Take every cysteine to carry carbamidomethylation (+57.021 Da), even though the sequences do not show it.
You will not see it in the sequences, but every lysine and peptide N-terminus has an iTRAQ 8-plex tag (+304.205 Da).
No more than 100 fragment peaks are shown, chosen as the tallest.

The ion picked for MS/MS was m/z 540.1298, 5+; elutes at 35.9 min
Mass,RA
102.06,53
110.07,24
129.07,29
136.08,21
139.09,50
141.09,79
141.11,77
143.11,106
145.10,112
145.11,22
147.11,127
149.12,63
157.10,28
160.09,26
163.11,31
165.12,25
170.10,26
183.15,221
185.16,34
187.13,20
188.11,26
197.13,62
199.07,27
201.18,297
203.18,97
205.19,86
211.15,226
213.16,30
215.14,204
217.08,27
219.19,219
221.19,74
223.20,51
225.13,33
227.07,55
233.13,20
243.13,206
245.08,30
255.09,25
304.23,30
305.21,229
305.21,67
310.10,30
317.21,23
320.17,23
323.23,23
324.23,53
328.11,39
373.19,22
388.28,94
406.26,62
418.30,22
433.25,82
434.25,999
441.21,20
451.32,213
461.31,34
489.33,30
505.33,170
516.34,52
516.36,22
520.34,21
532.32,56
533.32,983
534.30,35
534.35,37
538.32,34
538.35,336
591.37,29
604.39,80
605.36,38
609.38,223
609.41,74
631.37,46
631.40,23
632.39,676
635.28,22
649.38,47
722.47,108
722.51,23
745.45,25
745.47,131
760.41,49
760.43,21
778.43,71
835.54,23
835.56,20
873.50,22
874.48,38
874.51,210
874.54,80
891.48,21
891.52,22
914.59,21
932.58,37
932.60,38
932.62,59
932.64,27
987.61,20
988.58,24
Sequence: EVVIEIEDTKPLLASK, probability 99%
Mods: only the fixed ones
Chemical formula: C101[13C]21H210N27[15N]3O36
Mass error: -0.5 ppm
Bonds covered: 13 of 15
Labelled peaks: int PL-CO (183.15) | int VI-CO (185.16) | int DT-H2O (199.07) | int PL (211.15) | int VI (213.16) | int IE-CO (215.14) | int DT (217.08) | int ED-H2O (227.07) | int IE (243.13) | int ED (245.08) | tag ion (305.21) | a(1) (406.26) | b(1) (434.25) | y(1) (451.32) | y(8)^3 (489.33) | a(2) (505.33) | int TK-H2O (516.34) | y(2)-H2O (520.34) | b(2) (533.32) | int TK (534.35) | y(2) (538.35) | y(3)-H2O (591.37) | a(3) (604.39) | y(3) (609.38) | int DTK-H2O (631.37) | b(3) (632.39) | int DTK (649.38) | y(4) (722.47) | b(4) (745.47) | int EDTK (778.43) | y(5) (835.56) | b(5) (874.51) | y(6)-H2O (914.59) | y(6) (932.60) | b(6) (987.61)

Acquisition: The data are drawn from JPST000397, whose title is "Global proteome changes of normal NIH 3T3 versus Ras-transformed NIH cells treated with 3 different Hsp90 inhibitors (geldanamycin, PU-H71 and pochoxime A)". Organism of origin: Mus musculus. The proteins underwent trypsin digestion. MS used: TripleTOF 5600.